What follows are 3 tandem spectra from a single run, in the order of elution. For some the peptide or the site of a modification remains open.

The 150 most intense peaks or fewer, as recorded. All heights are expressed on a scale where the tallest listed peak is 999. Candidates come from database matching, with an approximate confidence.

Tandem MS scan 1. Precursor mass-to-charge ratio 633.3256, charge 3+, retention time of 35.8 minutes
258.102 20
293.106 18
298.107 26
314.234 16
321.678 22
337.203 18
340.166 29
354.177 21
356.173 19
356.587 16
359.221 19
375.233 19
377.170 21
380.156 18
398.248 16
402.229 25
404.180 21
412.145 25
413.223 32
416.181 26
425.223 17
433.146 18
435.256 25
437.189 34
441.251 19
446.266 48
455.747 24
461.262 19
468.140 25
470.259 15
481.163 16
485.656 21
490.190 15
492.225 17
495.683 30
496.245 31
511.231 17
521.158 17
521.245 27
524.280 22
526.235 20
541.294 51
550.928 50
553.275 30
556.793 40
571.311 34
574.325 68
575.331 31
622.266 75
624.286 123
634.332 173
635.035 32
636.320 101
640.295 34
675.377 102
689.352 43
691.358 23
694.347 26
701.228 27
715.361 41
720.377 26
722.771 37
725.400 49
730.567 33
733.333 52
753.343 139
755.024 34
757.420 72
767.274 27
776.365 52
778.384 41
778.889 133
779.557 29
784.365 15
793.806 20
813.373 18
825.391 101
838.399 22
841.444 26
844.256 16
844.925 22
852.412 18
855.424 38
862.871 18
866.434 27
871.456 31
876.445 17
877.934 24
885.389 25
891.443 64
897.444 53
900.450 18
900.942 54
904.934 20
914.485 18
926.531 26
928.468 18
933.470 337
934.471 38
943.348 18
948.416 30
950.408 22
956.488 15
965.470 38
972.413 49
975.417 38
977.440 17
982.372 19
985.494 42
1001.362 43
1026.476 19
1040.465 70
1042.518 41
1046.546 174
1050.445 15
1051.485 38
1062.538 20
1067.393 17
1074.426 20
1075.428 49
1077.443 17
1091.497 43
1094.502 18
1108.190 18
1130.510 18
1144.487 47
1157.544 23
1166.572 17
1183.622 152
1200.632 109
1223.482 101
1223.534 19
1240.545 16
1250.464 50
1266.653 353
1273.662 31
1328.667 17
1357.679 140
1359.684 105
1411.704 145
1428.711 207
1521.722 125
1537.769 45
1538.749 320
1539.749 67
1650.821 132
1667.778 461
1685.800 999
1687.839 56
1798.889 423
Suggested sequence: VLEQASSHIGNSTQATVR
Conf.: almost certain
From protein: Atlastin-3 (ATL3, Q6DD88)
Protein's organism: Homo sapiens
Ion assignments: 375.233 = y(3); 446.266 = y(4); 470.259 = b(4); 524.280 = b(5)-NH3; 541.294 = b(5); 574.325 = y(5); 575.331 = y(5) isotope; 675.377 = y(6); 715.361 = b(7); 778.889 = y(15)^2+; 852.412 = b(8); 876.445 = y(8); 891.443 = y(17)-NH3^2+; 933.470 = y(9); 934.471 = y(9) isotope; 1046.546 = y(10); 1166.572 = y(11)-NH3; 1183.622 = y(11); 1357.679 = y(13); 1411.704 = y(14)-NH3; 1428.711 = y(14); 1538.749 = y(15)-H2O; 1539.749 = y(15)-H2O isotope; 1667.778 = y(16)-H2O; 1685.800 = y(16); 1798.889 = y(17)

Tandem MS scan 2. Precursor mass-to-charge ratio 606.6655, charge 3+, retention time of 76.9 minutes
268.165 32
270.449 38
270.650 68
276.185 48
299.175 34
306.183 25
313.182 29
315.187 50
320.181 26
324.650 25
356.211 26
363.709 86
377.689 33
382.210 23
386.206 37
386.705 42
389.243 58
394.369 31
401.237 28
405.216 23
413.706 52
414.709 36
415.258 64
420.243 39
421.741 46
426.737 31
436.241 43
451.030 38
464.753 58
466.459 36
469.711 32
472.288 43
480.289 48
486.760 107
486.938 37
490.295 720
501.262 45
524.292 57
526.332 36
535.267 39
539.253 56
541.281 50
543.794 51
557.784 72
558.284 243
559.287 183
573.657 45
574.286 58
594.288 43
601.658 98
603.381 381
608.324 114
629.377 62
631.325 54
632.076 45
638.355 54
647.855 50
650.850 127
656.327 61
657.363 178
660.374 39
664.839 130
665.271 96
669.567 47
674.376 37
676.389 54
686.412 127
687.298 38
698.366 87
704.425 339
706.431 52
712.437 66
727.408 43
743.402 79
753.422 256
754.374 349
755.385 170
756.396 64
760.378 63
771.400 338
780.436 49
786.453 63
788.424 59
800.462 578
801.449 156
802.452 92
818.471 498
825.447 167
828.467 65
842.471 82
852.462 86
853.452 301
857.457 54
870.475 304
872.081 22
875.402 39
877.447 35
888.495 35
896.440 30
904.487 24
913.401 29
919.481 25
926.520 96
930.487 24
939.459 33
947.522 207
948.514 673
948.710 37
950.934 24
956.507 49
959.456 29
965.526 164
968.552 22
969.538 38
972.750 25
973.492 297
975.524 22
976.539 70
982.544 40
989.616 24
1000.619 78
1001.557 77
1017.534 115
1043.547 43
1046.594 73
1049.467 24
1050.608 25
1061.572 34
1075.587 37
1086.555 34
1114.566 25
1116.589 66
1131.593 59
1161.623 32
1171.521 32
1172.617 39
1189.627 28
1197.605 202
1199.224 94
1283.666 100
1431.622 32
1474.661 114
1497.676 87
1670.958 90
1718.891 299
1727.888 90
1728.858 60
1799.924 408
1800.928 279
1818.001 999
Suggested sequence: RKGTDVNVFN(-nh3)TILTTR
Conf.: less likely
Ion assignments: 270.650 = b(5)-H2O^2+; 320.181 = b(6)-H2O^2+; 377.689 = b(7)-NH3^2+; 386.206 = b(7)^2+; 426.737 = b(8)-H2O^2+; 472.288 = y(4)-H2O; 490.295 = y(4); 524.292 = y(9)^2+; 541.281 = b(5)-NH3; 557.784 = b(10)^2+; 603.381 = y(5); 656.327 = b(12)-NH3^2+; 657.363 = b(6); 664.839 = b(12)^2+; 686.412 = y(6)-H2O; 704.425 = y(6); 754.374 = b(7)-NH3; 771.400 = b(7); 801.449 = y(7); 802.452 = y(7) isotope; 852.462 = b(8)-H2O; 853.452 = b(8)-NH3; 870.475 = b(8); 930.487 = y(8)-H2O; 948.514 = y(8); 1017.534 = b(9); 1086.555 = a(10); 1114.566 = b(10); 1161.623 = y(10); 1197.605 = b(11)-H2O

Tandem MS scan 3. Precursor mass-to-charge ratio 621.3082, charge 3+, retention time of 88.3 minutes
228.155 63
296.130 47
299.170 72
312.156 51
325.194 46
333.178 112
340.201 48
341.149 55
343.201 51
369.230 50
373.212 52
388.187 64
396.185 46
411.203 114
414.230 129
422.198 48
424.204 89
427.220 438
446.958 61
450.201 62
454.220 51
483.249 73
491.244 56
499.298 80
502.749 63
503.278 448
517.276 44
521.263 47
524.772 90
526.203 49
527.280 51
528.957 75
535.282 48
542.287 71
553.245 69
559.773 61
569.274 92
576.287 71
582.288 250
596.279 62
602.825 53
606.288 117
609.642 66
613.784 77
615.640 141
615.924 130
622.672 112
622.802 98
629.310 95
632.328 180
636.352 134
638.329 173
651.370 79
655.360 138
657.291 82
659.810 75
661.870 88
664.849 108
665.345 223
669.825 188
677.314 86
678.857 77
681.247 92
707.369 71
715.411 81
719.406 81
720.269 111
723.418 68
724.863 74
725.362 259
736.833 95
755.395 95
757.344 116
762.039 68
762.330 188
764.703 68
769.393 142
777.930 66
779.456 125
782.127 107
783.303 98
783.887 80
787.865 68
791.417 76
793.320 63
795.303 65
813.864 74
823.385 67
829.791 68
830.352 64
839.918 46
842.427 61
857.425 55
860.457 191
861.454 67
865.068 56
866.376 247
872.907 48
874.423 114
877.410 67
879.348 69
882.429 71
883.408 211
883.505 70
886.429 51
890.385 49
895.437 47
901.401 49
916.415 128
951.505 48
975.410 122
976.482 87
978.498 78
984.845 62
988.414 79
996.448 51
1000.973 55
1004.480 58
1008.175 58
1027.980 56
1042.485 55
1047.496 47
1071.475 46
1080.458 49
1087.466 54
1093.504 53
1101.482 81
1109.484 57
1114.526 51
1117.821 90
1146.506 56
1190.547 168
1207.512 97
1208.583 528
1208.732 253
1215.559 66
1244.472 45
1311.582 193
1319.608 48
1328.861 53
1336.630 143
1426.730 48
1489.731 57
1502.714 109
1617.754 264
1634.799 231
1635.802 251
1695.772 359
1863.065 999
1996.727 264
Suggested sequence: VQANLGAPDINIEGLDAK + an aluminium ion in place of three protons (+23.958 Da) (site open)
Conf.: about even
Ion assignments: 299.170 = b(3); 333.178 = y(3); 373.212 = y(7)^2+; 396.185 = b(4)-NH3; 503.278 = y(5); 596.279 = y(11)-NH3^2+; 615.640 = parent-NH3^3+; 632.328 = y(6); 636.352 = b(7)-H2O; 659.810 = y(13)-H2O^2+; 725.362 = y(14)^2+; 842.427 = y(8)-NH3; 890.385 = b(9); 1093.504 = y(10)-H2O; 1190.547 = y(11)-H2O; 1208.583 = y(11); 1319.608 = y(13)-NH3; 1336.630 = y(13); 1617.754 = y(16)-NH3; 1634.799 = y(16); 1635.802 = y(16) isotope

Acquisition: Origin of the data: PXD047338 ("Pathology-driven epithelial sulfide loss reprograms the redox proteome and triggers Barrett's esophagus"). The sample under study is from Homo sapiens. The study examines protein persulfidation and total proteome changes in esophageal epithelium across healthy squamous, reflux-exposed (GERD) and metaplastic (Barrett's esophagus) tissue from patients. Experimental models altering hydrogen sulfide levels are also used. The sample: material: esophageal biopsy. The sample was digested using trypsin. Mass spectrometer: timsTOF Pro 2.